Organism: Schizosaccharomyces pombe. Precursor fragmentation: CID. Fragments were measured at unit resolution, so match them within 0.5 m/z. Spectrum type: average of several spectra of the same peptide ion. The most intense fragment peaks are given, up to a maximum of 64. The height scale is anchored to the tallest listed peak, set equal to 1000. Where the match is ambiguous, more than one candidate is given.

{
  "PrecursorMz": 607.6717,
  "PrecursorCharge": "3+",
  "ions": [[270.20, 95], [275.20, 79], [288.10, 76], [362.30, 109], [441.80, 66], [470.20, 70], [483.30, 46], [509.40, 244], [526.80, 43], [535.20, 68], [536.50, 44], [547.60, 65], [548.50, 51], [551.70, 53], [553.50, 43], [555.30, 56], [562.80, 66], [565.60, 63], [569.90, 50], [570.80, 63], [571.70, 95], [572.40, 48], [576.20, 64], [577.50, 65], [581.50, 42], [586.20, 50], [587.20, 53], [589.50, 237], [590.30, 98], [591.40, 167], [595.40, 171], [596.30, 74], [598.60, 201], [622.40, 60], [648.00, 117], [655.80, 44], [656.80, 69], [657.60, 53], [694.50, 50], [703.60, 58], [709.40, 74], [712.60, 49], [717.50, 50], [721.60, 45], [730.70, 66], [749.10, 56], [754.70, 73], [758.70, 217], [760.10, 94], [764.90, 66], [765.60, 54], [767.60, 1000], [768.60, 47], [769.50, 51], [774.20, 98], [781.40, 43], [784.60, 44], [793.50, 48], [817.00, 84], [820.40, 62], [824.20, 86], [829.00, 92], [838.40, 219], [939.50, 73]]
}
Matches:
#1 SSIPGTLLITESLFSGAK (0.99)
Modifications: none | Calculated monoisotopic mass: 1819.9931 Da | Matched intensity: 46% | Protein: Putative NADPH dehydrogenase C5H10.10 (SPAC5H10.10, Q09671) | Protein's organism: Schizosaccharomyces pombe | Stretches of unproven order: P4-L8, G16-K18
Matched peaks: 767.60: y15^2+ | 509.40: y5 | 838.40: y8 | 591.40: b12-H2O^2+ | 648.00: b13-H2O^2+ | 362.30: y4 | 774.20: b15^2+ | 270.20: b3-H2O | 829.00: b17-H2O^2+ | 824.20: y16^2+ | 275.20: y3 | 288.10: b3 | 709.40: y7 | 939.50: y9 | 441.80: b9^2+ | 820.40: y8-H2O | 622.40: y6 | 769.50: b8 | 526.80: y10^2+